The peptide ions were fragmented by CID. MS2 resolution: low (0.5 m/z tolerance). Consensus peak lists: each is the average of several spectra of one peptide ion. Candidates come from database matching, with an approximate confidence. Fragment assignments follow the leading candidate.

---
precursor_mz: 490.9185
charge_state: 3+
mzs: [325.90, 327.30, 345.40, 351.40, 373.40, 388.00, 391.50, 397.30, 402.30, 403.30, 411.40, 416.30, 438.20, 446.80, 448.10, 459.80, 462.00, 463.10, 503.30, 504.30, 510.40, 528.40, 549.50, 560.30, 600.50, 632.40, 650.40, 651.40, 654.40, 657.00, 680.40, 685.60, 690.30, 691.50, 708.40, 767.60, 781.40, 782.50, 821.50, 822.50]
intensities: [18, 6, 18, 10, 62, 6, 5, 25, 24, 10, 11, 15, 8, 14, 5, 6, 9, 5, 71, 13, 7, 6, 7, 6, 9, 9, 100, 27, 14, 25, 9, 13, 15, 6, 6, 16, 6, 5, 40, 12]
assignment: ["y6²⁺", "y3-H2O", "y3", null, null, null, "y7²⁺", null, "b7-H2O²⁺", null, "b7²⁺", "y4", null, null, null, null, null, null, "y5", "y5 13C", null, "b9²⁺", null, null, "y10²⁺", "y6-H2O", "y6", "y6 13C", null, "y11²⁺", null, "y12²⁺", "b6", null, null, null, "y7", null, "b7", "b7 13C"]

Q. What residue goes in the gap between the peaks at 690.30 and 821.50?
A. Gap: 131.20 | Match: methionine (M) | Residue mass: 131.04

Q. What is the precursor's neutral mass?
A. 1469.734 Da, which is the difference m/z − 1.00728 multiplied by 3.

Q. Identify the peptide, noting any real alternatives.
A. TGIRDFMFSAPTK - 0.99